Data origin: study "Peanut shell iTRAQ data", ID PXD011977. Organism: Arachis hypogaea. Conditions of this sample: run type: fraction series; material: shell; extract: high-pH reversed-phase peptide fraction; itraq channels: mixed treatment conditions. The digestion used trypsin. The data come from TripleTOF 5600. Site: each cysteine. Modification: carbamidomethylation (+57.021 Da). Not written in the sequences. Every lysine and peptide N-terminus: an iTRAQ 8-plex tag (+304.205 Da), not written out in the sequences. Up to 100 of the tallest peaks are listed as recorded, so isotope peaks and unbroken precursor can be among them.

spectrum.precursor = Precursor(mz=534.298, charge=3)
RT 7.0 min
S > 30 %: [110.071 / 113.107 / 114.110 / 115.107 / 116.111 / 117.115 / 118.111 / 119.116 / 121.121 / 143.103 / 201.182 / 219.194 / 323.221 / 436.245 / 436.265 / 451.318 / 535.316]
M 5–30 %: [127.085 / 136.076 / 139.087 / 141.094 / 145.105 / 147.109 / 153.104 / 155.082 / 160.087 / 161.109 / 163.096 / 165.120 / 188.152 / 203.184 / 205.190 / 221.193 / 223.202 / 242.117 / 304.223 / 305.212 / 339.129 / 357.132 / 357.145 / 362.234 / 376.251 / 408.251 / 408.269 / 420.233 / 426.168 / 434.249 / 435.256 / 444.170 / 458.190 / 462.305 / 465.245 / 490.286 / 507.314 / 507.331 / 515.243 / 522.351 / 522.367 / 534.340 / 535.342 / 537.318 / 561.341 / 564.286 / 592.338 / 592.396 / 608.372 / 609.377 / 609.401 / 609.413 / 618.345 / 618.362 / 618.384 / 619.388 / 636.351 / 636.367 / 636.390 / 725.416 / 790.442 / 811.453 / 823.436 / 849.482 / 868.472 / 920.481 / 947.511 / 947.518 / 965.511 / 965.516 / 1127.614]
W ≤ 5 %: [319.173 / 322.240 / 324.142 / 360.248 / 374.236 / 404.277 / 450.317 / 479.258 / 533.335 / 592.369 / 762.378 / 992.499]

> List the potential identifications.
MVTPGSDSAK 99%

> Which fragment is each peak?
- 113.11: reporter ion
- 114.11: reporter ion
- 115.11: reporter ion
- 116.11: reporter ion
- 117.12: reporter ion
- 118.11: reporter ion
- 119.12: reporter ion
- 121.12: reporter ion
- 305.21: cleaved tag
- 408.25: a1
- 436.25: b1
- 444.17: internal PGSDS
- 451.32: y1
- 507.33: a2
- 522.35: y2
- 592.37: y3-NH3
- 608.37: a3
- 609.38: y3
- 618.36: b3-H2O
- 636.37: b3
- 790.44: b5
- 811.45: y5
- 868.47: y6
- 947.51: y7-H2O
- 965.52: y7
- 992.50: b7

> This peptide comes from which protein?
Fructose-bisphosphate aldolase (Ahy_A07g032979, T2B9M0), residues 228 to 237 (shared; other genes: 1).

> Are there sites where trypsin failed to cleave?
No.

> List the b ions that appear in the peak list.
b1, b3, b5 and b7.